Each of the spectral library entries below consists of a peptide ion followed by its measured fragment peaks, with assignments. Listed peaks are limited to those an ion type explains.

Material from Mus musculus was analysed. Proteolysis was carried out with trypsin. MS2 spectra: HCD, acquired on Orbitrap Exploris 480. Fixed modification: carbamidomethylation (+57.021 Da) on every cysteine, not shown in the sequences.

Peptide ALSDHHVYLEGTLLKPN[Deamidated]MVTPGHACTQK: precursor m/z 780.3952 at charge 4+
110.071	24	immonium H
129.102	56	y1-H2O
130.086	12	y1-NH3
136.075	15	immonium Y
147.113	21	y1
157.133	27	a2
185.128	13	b2
187.071	14	internal EG
372.677	12	y6²⁺
449.714	100	y8²⁺
462.222	17	b8²⁺
500.237	31	y9²⁺
524.250	10	b5
536.250	13	y4
583.289	17	b10²⁺
607.284	19	y5
653.314	43	b12-H2O²⁺
661.309	11	b6
662.318	36	b12²⁺
709.857	18	b13-H2O²⁺
718.861	10	b13²⁺
721.328	41	y13²⁺
734.366	12	y26⁴⁺
760.374	17	b7
775.408	12	b14²⁺
775.887	22	precursor-H2O⁴⁺
776.141	36	precursor-NH3⁴⁺
776.390	43	precursor-NH3⁴⁺ iso1
785.372	16	y14²⁺
801.367	17	y7
841.932	14	y15²⁺
898.419	100	y8
923.439	11	b8
977.498	13	y18²⁺
999.471	21	y9
1011.009	24	b18²⁺
1060.549	17	b19²⁺
1098.533	12	y10
1102.071	10	b20-H2O²⁺
1102.547	15	b20-NH3²⁺
1111.067	15	b20²⁺
1111.565	23	b20²⁺ iso1
1165.550	14	b10
1549.794	10	b14
1550.808	12	b14 iso1
ID confidence: 0.90